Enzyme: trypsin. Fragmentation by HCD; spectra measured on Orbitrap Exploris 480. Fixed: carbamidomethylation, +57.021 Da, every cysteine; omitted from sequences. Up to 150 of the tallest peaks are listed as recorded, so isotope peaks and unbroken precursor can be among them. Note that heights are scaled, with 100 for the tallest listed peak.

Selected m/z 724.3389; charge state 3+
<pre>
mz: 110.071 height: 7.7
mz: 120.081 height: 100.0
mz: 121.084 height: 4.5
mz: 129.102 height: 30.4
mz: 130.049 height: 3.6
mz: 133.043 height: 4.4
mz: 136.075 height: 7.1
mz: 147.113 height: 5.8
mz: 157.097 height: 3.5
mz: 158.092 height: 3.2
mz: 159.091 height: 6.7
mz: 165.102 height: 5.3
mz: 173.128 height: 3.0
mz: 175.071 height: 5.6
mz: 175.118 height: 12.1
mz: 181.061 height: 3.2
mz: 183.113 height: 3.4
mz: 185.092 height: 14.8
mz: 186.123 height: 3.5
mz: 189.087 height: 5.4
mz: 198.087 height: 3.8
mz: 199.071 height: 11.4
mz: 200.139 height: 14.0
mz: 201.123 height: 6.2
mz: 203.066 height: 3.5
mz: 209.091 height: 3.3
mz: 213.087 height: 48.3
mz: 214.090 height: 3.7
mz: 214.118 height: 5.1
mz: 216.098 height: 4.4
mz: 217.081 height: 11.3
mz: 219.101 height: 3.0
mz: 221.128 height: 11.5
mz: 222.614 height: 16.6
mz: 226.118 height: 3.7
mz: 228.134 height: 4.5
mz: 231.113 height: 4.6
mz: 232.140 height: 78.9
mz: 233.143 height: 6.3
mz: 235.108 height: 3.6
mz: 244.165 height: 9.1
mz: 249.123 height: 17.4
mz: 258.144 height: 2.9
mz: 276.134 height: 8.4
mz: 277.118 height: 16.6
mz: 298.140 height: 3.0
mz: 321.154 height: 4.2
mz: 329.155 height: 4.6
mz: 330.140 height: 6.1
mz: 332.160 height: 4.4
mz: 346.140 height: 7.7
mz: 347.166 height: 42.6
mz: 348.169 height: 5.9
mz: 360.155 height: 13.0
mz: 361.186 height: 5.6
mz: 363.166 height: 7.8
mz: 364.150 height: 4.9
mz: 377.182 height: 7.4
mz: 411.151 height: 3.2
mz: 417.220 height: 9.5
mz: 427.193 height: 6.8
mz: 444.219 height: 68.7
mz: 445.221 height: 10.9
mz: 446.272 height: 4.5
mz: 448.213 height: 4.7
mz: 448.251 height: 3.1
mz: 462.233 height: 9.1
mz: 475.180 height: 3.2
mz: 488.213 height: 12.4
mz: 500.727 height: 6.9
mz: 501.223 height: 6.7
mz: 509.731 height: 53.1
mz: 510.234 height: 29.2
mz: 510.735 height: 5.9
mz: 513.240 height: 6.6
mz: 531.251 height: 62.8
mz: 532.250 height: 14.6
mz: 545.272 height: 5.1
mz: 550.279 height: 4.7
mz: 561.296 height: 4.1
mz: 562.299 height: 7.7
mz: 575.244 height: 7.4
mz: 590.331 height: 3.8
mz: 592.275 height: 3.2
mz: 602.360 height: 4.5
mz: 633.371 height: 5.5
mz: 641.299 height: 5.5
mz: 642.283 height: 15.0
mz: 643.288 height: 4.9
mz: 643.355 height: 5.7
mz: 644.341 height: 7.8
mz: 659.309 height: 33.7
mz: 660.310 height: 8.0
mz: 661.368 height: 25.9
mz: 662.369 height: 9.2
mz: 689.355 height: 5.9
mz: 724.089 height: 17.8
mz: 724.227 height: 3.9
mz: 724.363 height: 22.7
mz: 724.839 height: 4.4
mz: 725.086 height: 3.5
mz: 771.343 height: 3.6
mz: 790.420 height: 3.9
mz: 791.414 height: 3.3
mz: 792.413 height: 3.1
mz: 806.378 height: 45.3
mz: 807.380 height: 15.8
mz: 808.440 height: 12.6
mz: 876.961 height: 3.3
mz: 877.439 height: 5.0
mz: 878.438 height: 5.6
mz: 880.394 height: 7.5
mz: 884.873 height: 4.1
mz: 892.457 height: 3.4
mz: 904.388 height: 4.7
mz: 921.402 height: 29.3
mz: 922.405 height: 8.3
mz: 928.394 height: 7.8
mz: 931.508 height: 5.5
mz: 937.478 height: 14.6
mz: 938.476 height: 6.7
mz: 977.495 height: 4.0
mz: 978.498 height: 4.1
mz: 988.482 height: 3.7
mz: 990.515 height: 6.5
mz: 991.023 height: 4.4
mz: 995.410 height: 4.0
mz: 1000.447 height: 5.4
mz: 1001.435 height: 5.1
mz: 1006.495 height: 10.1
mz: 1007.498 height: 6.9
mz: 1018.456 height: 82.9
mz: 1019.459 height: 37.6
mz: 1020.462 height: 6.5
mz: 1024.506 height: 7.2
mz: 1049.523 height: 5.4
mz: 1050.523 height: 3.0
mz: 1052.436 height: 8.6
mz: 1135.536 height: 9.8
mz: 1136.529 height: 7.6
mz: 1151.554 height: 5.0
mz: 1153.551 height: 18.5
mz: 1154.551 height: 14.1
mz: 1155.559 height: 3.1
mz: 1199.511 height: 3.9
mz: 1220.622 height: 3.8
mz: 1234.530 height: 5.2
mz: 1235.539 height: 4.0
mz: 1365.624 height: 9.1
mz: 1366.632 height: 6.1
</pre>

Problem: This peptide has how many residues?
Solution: 19 amino acid residues.

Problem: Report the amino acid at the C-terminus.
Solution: Arginine, i.e. R.

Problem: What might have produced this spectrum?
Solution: AKTFNVFESEPDFQSPN[Deamidated]GR
Reliability: high

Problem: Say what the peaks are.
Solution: 175.12 y1, 232.14 y2, 347.17 y3, 444.22 y4, 222.61 y4++, 531.25 y5, 659.31 y6, 806.38 y7, 921.40 y8, 1018.46 y9, 509.73 y9++, 1234.53 y11, 200.14 b2, 448.25 b4, 562.30 b5, 661.37 b6, 808.44 b7, 937.48 b8, 1024.51 b9, 1153.55 b10, 1365.62 b12, 158.09 y1-NH3, 329.16 y3-H2O, 330.14 y3-NH3, 427.19 y4-NH3, 513.24 y5-H2O, 641.30 y6-H2O, 642.28 y6-NH3, 321.15 y6-H2O++, 1000.45 y9-H2O, 1001.44 y9-NH3, 500.73 y9-H2O++, 183.11 b2-NH3, 545.27 b5-NH3, 643.36 b6-H2O, 644.34 b6-NH3, 790.42 b7-H2O, 791.41 b7-NH3, 1006.50 b9-H2O, 1135.54 b10-H2O, 633.37 a6, 157.10 internal SP-CO, 185.09 internal SP, 186.12 internal NV-CO, 189.09 internal ES-CO, 198.09 internal QS-H2O, 199.07 internal ES-H2O, 213.09 internal PD, 214.12 internal NV, 216.10 internal QS, 217.08 internal ES, 221.13 internal TF-CO, 231.11 internal TF-H2O, 249.12 internal TF, 276.13 internal FQ, 277.12 internal FE, 346.14 internal FES-H2O, 360.16 internal PDF, 361.19 internal FNV, 363.17 internal TFN, 364.15 internal FES, 462.23 internal TFNV, 488.21 internal PDFQ, 575.24 internal PDFQS, 120.08 immonium F, 121.08 immonium F 13C, 214.09 internal PD 13C, 233.14 y2 13C, 348.17 y3 13C, 445.22 y4 13C, 501.22 y9-H2O++ 13C, 510.23 y9++ 13C, 510.74 y9++ 13C2, 532.25 y5 13C, 643.29 y6-NH3 13C, 660.31 y6 13C, 662.37 b6 13C, 792.41 b7-NH3 13C, 807.38 y7 13C, 922.41 y8 13C, 938.48 b8 13C, 1007.50 b9-H2O 13C, 1019.46 y9 13C, 1020.46 y9 13C2, 1154.55 b10 13C, 1155.56 b10 13C2, 1235.54 y11 13C, 1366.63 b12 13C

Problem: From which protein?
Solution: Cupin type-1 domain-containing protein (HID58_056480, A0ABQ8APP6, Brassica napus), residues 281 to 299 (shared; other genes: 5).

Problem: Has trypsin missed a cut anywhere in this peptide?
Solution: Missed sites: 1, after K2.

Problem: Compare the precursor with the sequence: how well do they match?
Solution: The deviation from the calculated m/z of 724.3395 is -0.8 ppm.

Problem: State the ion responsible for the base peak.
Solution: m/z 120.081 is assigned as immonium F, that is, the immonium ion of phenylalanine.